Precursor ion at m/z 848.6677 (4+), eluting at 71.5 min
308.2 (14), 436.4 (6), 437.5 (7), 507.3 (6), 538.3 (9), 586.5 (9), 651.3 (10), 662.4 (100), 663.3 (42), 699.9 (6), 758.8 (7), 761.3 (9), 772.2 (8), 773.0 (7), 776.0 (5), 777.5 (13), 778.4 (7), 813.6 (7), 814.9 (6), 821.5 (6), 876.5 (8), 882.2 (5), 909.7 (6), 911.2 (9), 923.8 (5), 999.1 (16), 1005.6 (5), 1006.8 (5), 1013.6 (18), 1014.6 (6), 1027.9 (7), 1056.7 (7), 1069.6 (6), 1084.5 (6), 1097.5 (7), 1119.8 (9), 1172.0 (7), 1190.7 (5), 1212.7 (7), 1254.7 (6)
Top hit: (cam)-HLDDLKGTFAQLSELHC(cam)DKLHVDPENFR
Chance of being right: 20%
Alternatives: H(cam)LDDLKGTFAQLSELHC(cam)DKLHVDPENFR, 15%; other, 65%
Localization is not certain.
Measured neutral mass: 3390.642 Da
Fragment ions (best match): 308.2 (b2), 436.4 (y3), 507.3 (y8^2), 538.3 (b4), 651.3 (b5), 662.4 (y5), 663.3 (y5 M+1), 777.5 (y6), 778.4 (y6 M+1), 876.5 (y7), 911.2 (b23^3), 1013.6 (y8), 1014.6 (y8 M+1), 1056.7 (a9), 1069.6 (b18^2), 1084.5 (b9), 1254.7 (y10)

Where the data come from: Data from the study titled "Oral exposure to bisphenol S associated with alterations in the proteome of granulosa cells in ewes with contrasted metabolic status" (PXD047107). Organism: Ovis aries. Sample conditions: strain: Ile-de-France; material: granulosa cells from preovulatory follicles; fraction: gel band 4. Digestion protease: trypsin. MS used: LTQ Orbitrap Velos. Fragments were measured at unit resolution, so match them within 0.5 m/z.